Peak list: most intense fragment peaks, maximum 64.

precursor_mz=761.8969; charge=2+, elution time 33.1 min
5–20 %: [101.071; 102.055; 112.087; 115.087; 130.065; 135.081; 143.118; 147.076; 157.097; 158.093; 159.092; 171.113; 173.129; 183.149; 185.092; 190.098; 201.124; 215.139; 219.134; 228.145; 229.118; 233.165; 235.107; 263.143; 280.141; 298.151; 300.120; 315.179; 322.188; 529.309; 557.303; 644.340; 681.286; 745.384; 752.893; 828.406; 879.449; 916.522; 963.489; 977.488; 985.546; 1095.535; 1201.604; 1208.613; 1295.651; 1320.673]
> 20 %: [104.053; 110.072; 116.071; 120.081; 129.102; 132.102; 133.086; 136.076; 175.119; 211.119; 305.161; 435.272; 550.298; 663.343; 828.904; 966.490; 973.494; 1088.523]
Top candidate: ARSIESTLDDLFR
Probability: 99%
Other possibilities: none in contention
Modifications: none; Chemical formula: C65H107N19O23; Theoretical neutral mass: 1521.7787 Da; Cleavages seen: 10 of 12; From protein: Agrin (AGRN, O00468); Residues: 1166-1178; Precursor neutral mass: 1521.779 Da
Assignments: [(120.081, "Imm-F"), (1088.523, "b10"), (435.272, "y3"), (175.119, "y1"), (550.298, "y4"), (211.119, "b2-17"), (973.494, "b9"), (966.490, "y8"), (305.161, "y2-17"), (1295.651, "y11"), (557.303, "b5"), (298.151, "b3-17"), (1095.535, "y9"), (173.129, "int SI-28"), (228.145, "b2"), (201.124, "int SI"), (745.384, "b7"), (1201.604, "b11"), (1208.613, "y10"), (102.055, "Imm-E"), (752.893, "precursor-18^2"), (158.093, "y1-17"), (529.309, "a5"), (322.188, "y2"), (112.087, "Imm-R-17"), (879.449, "y7"), (644.340, "b6"), (215.139, "int TL"), (229.118, "int LD"), (315.179, "b3")]

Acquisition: The biological source of the sample is Homo sapiens. Experimental condition: strain: EBV-transformed B-lymphoblastoid cell line; material: cells; medium: RPMI with 10% fetal calf serum; extract: HLA-DQ bound peptides, anti-DQ affinity purification and acid elution; method: nano-LC C18, Q Exactive data-dependent acquisition, positive mode. The fragmentation method was HCD.